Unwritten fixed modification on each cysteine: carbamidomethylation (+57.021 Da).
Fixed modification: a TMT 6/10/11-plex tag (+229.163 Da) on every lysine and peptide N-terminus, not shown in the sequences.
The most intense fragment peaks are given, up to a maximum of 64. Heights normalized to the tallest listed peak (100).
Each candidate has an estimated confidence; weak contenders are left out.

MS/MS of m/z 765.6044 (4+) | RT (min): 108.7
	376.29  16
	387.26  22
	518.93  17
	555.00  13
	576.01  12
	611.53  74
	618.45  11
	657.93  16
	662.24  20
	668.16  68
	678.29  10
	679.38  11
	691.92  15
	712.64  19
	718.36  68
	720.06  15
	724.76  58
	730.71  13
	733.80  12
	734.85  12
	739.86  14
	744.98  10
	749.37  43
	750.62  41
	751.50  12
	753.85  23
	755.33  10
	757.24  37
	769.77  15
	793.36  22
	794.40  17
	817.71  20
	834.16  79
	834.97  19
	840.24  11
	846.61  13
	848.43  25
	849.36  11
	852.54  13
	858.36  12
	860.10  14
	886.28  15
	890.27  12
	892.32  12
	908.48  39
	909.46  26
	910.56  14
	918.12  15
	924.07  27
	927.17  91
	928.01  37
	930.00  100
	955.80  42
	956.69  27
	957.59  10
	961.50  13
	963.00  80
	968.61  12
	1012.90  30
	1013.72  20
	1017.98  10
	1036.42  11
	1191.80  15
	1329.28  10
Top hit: EYWDYESHVVEWGNQDDYQLVR
Est. probability: 99%
Other possibilities: none found
Mods: only the fixed ones
Chemical formula: C136[13C]4H192N33[15N]O44
Calculated mass: 3058.3936 Da
Explained intensity: 27%
Precursor neutral mass: 3058.388 Da
Residues whose order the peaks leave open: E1-V9, V10-E11, Y18-Q19, L20-R22
Peak labels: {"y(3)": 387.26, "y(8)²⁺": 518.93, "y(9)²⁺": 576.01, "y(5)": 678.29, "b(9)²⁺": 720.06, "y(6)": 793.36, "b(11)²⁺": 834.16, "y(7)": 908.48, "y(7) iso1": 909.46, "b(12)-H2O²⁺": 918.12, "b(12)²⁺": 927.17, "b(13)²⁺": 955.80, "b(14)²⁺": 1012.90, "y(8)": 1036.42, "b(17)²⁺": 1191.80}

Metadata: Taxonomy: Homo sapiens. Conditions of this sample: fraction: 17. The protein sample was treated with trypsin for digestion. The fragmentation method was CID, and the measurements were made on Orbitrap Fusion Lumos. The fragment scans are low resolution (about ±0.5 m/z).